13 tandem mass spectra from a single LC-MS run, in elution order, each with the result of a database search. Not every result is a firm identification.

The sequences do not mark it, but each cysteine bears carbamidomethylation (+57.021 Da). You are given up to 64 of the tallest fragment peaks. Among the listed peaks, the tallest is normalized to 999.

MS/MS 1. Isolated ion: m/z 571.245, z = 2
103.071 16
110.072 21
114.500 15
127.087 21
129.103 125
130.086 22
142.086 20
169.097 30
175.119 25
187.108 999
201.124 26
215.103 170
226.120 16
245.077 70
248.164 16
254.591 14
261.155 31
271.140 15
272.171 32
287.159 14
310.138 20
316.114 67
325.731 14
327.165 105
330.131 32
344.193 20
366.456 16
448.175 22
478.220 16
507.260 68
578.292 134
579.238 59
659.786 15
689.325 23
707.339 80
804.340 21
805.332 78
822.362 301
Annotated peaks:
507.260	y4
578.292	y5
822.362	y7
129.103	y1-H2O
130.086	y1-NH3
804.340	y7-H2O
805.332	y7-NH3
316.114	int EDA
Proposed sequence: GTCEDASLCK with an M+1 precursor - medium or GTCDEASLCK with an M+1 precursor - very low
The peaks leave doubt about the order of one residue pair.

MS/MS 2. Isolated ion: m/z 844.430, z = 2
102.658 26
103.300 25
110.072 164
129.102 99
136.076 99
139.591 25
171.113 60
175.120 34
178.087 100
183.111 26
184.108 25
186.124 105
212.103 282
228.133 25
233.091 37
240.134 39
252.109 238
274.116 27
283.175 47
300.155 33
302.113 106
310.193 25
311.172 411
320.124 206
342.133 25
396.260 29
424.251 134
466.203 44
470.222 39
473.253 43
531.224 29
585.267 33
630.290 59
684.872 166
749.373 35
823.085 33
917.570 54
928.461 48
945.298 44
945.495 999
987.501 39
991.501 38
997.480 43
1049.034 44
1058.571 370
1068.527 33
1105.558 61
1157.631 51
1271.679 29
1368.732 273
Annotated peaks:
175.120	y1
749.373	y6
945.495	y8
473.253	y8²⁺
1058.571	y9
1157.631	y10
1271.679	y11
1368.732	y12
684.872	y12²⁺
320.124	b2
531.224	b4
630.290	b5
928.461	y8-NH3
302.113	b2-H2O
178.087	a1
184.108	int NP-CO
186.124	int GK
212.103	int NP
228.133	int VQ
311.172	int PNV
136.076	imm(Y)
Proposed sequence: [Acetyl]-YNPNVLPVQCTGKR - fairly high

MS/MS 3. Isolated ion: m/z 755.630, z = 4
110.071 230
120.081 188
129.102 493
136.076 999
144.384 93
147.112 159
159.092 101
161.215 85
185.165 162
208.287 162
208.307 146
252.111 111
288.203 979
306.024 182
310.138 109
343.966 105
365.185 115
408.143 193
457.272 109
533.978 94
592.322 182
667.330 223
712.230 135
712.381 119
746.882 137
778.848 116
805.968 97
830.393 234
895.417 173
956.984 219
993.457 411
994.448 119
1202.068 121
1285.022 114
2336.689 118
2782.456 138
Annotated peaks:
147.112	y1
667.330	y5
830.393	y6
993.457	y7
592.322	b5
956.984	b18²⁺
129.102	y1-H2O
310.138	int PPD
408.143	int YDE
110.071	imm(H)
136.076	imm(Y)
Proposed sequence: VQNIHPVESAKIEPPDTGLYYDEYLK with an M+1 precursor - low

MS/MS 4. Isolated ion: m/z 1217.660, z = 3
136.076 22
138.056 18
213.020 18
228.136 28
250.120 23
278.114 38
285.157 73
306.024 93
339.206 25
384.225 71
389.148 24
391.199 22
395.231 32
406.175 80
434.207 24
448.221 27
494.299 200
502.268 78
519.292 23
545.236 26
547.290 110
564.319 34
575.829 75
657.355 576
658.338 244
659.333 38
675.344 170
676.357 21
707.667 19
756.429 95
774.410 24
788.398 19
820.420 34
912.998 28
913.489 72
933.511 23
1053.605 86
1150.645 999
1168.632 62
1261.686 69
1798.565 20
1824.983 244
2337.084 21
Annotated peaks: nothing assigned
Proposed sequence: no confident match

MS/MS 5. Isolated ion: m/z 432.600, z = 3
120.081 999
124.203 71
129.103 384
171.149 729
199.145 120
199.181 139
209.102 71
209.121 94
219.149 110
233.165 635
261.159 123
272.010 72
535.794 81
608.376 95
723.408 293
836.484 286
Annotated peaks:
608.376	y5
723.408	y6
836.484	y7
199.145	b2
129.103	y1-H2O
171.149	a2
233.165	int FL-CO
261.159	int FL
120.081	imm(F)
Proposed sequence: VVFLIDSFKVK with an M+1 precursor - fairly high

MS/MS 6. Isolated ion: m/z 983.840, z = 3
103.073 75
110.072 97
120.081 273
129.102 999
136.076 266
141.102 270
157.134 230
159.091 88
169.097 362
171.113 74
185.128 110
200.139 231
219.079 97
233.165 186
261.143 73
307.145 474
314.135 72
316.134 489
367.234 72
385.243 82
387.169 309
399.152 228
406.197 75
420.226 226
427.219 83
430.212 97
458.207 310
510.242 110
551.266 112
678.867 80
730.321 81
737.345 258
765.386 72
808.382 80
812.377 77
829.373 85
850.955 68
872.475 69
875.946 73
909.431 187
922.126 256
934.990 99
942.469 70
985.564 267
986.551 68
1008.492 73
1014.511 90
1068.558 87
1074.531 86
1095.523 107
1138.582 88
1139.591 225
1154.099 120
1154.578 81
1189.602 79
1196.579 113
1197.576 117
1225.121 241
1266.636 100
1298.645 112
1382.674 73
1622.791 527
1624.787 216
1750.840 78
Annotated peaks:
307.145	y2
420.226	y3
551.266	y4
737.345	y5
808.382	y6
909.431	y7
1008.492	y8
1095.523	y9
1196.579	y10
1622.791	y14
875.946	y15²⁺
1154.099	y21²⁺
1189.602	y22²⁺
1225.121	y23²⁺
1298.645	y24²⁺
1382.674	y26²⁺
922.126	y26³⁺
185.128	b2
129.102	y1-H2O
1266.636	y24-CH4SO²⁺
157.134	a2
314.135	int PSE
316.134	int PAM[Oxidation]
385.243	int TVIA
387.169	int APAM[Oxidation]
427.219	int PSEL
458.207	int PAM[Oxidation]AA
159.091	imm(W)
1197.576	y10+i
Proposed sequence: IAPAM[Oxidation]AAGN[Deamidated]TVIAKPSELTSVTAWMLCK with an M+1 precursor - fairly high

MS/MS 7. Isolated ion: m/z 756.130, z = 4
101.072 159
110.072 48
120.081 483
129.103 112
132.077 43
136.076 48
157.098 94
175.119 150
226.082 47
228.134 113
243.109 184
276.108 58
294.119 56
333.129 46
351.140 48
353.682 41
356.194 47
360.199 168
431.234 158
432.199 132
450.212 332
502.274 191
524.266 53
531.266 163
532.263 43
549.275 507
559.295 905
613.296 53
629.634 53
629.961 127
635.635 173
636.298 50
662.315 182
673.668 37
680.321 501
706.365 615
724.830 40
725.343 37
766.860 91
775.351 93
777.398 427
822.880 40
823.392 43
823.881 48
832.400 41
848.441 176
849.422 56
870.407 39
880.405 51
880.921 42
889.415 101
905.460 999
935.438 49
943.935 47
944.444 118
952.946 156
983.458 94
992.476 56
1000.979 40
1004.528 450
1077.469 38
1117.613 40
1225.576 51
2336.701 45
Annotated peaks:
175.119	y1
360.199	y3
431.234	y4
502.274	y5
559.295	y6
706.365	y7
353.682	y7²⁺
777.398	y8
848.441	y9
905.460	y10
1004.528	y11
1117.613	y12
294.119	b2
351.140	b3
450.212	b4
549.275	b5
680.321	b6
1077.469	b10
724.830	b13²⁺
775.351	b14²⁺
952.946	b17²⁺
635.635	b17³⁺
276.108	b2-H2O
333.129	b3-H2O
432.199	b4-H2O
531.266	b5-H2O
662.315	b6-H2O
822.880	b15-H2O²⁺
823.392	b15-NH3²⁺
880.405	b16-NH3²⁺
943.935	b17-H2O²⁺
944.444	b17-NH3²⁺
1000.979	b18-NH3²⁺
129.103	int GV-CO
157.098	int GV
228.134	int LN
243.109	int NQ
356.194	int LNQ
101.072	imm(Q)
110.072	imm(H)
120.081	imm(F)
Proposed sequence: [Acetyl]-NHGVVMPDANKENTLNQLVGAAFGAAGQR - fairly high

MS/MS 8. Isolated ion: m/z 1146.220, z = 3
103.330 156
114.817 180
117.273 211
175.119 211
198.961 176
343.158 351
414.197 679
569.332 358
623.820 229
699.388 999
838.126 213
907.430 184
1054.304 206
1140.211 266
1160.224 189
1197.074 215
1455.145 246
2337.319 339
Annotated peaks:
175.119	y1
699.388	y6
623.820	y10²⁺
907.430	y15²⁺
343.158	b3
414.197	b4
Proposed sequence: DVQALWTNDHALAWHLSDDFREDPVAWAR with an M+2 precursor - low or DVQALWTN[Deamidated]DHALAWHLSDDFREDPVAWAR with an M+1 precursor - very low
Deamidation and a 13C precursor both add about 1 Da.

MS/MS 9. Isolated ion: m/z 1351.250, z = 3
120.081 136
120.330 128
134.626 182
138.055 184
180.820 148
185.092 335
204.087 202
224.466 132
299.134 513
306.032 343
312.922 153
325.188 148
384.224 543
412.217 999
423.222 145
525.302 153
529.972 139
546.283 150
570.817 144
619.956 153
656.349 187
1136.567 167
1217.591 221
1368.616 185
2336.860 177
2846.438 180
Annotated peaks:
185.092	b2
299.134	b3
412.217	b4
525.302	b5
1368.616	b24-NH3²⁺
384.224	a4
325.188	int PNI
120.081	imm(F)
Proposed sequence: SPNIIMSDADM[Oxidation]DWAVEQAHFALFFNQGQCCCAGSR with an M+2 precursor - very low or SPNIIM[Oxidation]SDADMDWAVEQAHFALFFNQGQCCCAGSR with an M+2 precursor - very low or SPNIIMSDADMDW[Oxidation]AVEQAHFALFFNQGQCCCAGSR with an M+2 precursor - very low
The site of the modification is ambiguous.

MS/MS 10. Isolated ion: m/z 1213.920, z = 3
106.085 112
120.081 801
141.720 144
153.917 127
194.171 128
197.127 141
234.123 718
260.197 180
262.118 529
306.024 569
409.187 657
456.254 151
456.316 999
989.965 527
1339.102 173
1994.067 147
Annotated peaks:
260.197	y2
456.316	y4
1339.102	y23²⁺
262.118	b2
409.187	b3
234.123	a2
197.127	int PV
120.081	imm(F)
Proposed sequence: NFFEPTLLCN[Deamidated]VTQDM[Oxidation]LCTHEETFGPLAPVIK with an M+1 precursor - very low or NFFEPTLLCNVTQDM[Oxidation]LCTHEETFGPLAPVIK with an M+2 precursor - very low or NFFEPTLLCNVTQ[Deamidated]DM[Oxidation]LCTHEETFGPLAPVIK with an M+1 precursor - very low
Deamidation and a 13C precursor both add about 1 Da.

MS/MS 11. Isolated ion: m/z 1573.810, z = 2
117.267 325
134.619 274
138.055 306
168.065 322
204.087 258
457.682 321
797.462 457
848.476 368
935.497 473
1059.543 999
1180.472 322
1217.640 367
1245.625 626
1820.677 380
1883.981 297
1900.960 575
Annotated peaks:
848.476	y8
935.497	y9
1900.960	y18
1059.543	b10
1245.625	b11
1883.981	y18-NH3
Proposed sequence: GSAVYAIFLHWPENGVLNLESPITTSTTK with an M+1 precursor - low

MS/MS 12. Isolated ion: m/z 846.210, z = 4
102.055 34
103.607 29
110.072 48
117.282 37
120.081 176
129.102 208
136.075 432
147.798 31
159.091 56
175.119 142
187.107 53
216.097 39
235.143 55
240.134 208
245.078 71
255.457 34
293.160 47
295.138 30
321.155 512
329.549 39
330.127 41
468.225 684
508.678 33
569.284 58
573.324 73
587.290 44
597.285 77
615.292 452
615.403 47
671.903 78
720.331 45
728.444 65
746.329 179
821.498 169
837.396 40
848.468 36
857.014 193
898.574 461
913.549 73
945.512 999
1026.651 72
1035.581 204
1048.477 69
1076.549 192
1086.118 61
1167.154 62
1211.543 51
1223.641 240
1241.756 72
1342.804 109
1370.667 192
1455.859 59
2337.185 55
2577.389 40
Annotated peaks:
175.119	y1
898.574	y8
1026.651	y9
1241.756	y11
1342.804	y12
671.903	y12²⁺
728.444	y13²⁺
821.498	y15²⁺
857.014	y16²⁺
913.549	y17²⁺
1035.581	y19²⁺
1048.477	b9
1211.543	b10
240.134	b2-H2O
597.285	b10-H2O²⁺
102.055	a1
330.127	int VDD
136.075	imm(Y)
Proposed sequence: EKYAVDDVQYVDEIASVLTSQKPSVLLTLR with an M+2 precursor - fairly high

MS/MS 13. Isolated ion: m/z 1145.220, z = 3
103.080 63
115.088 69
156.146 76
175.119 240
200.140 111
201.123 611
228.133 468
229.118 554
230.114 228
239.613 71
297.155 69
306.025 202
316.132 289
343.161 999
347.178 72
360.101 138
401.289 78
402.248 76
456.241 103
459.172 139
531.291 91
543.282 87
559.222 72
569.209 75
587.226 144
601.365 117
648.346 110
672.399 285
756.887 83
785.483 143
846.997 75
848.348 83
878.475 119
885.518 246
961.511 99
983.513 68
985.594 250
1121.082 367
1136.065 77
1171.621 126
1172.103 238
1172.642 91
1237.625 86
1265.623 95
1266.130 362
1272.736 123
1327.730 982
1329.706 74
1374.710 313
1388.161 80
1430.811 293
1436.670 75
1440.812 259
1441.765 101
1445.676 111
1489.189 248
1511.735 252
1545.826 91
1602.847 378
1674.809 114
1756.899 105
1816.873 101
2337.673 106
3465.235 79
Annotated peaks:
175.119	y1
648.346	y5
961.511	y8
1374.710	y12
1511.735	y13
1674.809	y14
1816.873	y16
1121.082	y20²⁺
1171.621	y21²⁺
1265.623	y23²⁺
229.118	b2
343.161	b3
456.241	b4
543.282	b5
1436.670	y26-NH3²⁺
201.123	a2
360.101	int DED
1266.130	y23²⁺+i
Proposed sequence: DLNLSDEDGMTPTLLAAYHGNLEALEIICSR with an M+2 precursor - medium or DLNLSDEDGMTPTLLAAYHGN[Deamidated]LEALEIICSR with an M+1 precursor - very low
Deamidation and a 13C precursor both add about 1 Da.

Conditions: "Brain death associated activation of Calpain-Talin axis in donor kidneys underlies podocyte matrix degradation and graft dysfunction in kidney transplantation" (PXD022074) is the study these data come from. This one is from Homo sapiens. Sample details: run type: fraction series; material: kidney cortex biopsy, pooled; fraction: gel slice 13. Protein digestion was performed with trypsin. Note that the instrument was Q Exactive HF.